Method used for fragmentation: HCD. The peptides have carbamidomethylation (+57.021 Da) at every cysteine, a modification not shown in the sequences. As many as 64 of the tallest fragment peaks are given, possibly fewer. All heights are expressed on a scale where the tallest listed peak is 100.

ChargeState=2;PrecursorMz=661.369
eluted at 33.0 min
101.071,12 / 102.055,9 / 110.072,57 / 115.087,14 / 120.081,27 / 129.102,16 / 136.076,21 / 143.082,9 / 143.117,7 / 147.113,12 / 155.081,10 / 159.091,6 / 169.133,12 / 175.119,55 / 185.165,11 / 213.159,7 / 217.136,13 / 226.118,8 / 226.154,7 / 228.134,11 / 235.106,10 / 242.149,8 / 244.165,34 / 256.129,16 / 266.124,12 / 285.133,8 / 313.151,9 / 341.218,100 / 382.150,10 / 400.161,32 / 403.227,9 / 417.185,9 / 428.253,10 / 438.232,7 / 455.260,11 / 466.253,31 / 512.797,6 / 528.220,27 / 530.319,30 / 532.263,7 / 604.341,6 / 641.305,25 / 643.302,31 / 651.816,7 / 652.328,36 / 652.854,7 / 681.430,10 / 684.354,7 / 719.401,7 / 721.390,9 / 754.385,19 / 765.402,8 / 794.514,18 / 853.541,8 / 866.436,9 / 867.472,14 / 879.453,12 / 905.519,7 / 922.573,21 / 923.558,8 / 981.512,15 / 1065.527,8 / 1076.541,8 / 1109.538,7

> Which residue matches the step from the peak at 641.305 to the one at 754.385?
The step is 113.080; leucine or isoleucine (L/I) has residue mass 113.084 and matches it.

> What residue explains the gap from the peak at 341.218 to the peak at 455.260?
Measured gap 114.042 versus residue mass 114.043: a match to asparagine (N).

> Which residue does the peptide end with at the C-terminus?
The residue is lysine (K).

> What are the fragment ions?
147.113: y1 +K; 244.165: y2 +P; 341.218: y3 +P; 455.260: y4 +N; 681.430: y6 +LL; 794.514: y7 +L; 922.573: y8 +Q; 530.319: y9++ +H; 400.161: b3 +DFH; 528.220: b4 +Q; 641.305: b5 +L; 754.385: b6 +L; 867.472: b7 +L; 981.512: b8 +N; 129.102: y1-H2O; 226.154: y2-H2O; 438.232: y4-NH3; 382.150: b3-H2O; 235.106: a2; 652.854: precursor-NH3++; 228.134: int LN; 242.149: int QL; 266.124: int HQ; 285.133: int FH; 101.071: immonium Q; 110.072: immonium H; 120.081: immonium F

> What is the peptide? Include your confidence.
DFHQLLLNPPK - 99%

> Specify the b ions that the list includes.
b3, b4, b5, b6, b7 and b8.